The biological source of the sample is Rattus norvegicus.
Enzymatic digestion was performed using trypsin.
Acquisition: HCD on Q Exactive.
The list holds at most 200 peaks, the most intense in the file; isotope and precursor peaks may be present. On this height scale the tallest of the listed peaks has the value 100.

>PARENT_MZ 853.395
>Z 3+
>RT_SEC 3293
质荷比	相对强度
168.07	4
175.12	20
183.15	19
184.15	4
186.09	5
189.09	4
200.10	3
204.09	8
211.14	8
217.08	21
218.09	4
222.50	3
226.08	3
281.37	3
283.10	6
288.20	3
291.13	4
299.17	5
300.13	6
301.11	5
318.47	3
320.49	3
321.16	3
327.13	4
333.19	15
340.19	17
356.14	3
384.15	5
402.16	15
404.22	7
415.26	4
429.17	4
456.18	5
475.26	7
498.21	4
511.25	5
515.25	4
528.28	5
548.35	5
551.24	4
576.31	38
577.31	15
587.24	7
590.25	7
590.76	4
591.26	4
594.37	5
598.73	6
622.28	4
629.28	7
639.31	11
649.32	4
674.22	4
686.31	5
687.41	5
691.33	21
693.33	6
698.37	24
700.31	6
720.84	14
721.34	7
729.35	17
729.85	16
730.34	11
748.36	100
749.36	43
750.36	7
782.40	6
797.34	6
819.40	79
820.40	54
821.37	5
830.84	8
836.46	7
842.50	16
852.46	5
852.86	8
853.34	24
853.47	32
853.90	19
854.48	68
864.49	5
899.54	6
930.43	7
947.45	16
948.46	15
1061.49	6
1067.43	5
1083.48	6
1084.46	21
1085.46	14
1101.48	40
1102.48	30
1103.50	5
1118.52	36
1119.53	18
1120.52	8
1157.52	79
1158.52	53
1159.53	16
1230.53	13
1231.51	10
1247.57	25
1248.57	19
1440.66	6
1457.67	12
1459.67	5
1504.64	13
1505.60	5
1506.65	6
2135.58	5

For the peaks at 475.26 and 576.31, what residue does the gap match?
A gap of 101.05 fits threonine (T), residue mass 101.05.

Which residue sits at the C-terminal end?
Arginine, i.e. R.

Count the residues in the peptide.
Peptide length = 26 residues.

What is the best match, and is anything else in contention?
SEGQLNGETNAPIEGNQAGDTAASAR, 0.99

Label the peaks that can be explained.
175.12 [y1]; 183.15 [int(PI-CO)]; 184.15 [int(PI-CO) isotope]; 186.09 [int(GQ)]; 189.09 [a2]; 200.10 [int(QA)]; 211.14 [int(PI)]; 217.08 [b2]; 218.09 [b2 isotope]; 283.10 [int(NGE-H2O)]; 299.17 [int(GQL)]; 300.13 [int(GNQ)]; 301.11 [int(NGE)]; 333.19 [y3]; 340.19 [int(PIE)]; 384.15 [b4-H2O]; 402.16 [b4]; 404.22 [y4]; 429.17 [int(EGNQ)]; 475.26 [y5]; 511.25 [int(PIEGN)]; 515.25 [b5]; 551.24 [y12-NH3 2+]; 576.31 [y6]; 577.31 [y6 isotope]; 629.28 [b6]; 639.31 [int(PIEGNQ)]; 686.31 [b7]; 691.33 [y7]; 720.84 [y15-NH3 2+]; 721.34 [y15-NH3 2+ isotope]; 729.35 [y15 2+]; 729.85 [y15 2+ isotope]; 748.36 [y8]; 749.36 [y8 isotope]; 750.36 [y8 2nd isotope]; 797.34 [b8-H2O]; 819.40 [y9]; 820.40 [y9 isotope]; 930.43 [y10-NH3]; 947.45 [y10]; 948.46 [y10 isotope]; 1061.49 [y11]; 1083.48 [b11-H2O]; 1084.46 [b11-NH3]; 1085.46 [b11-NH3 isotope]; 1101.48 [b11]; 1102.48 [b11 isotope]; 1118.52 [y12]; 1119.53 [y12 isotope]; 1230.53 [y13-NH3]; 1247.57 [y13]; 1248.57 [y13 isotope]; 1440.66 [b14]; 1457.67 [y15]

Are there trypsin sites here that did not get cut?
No missed sites.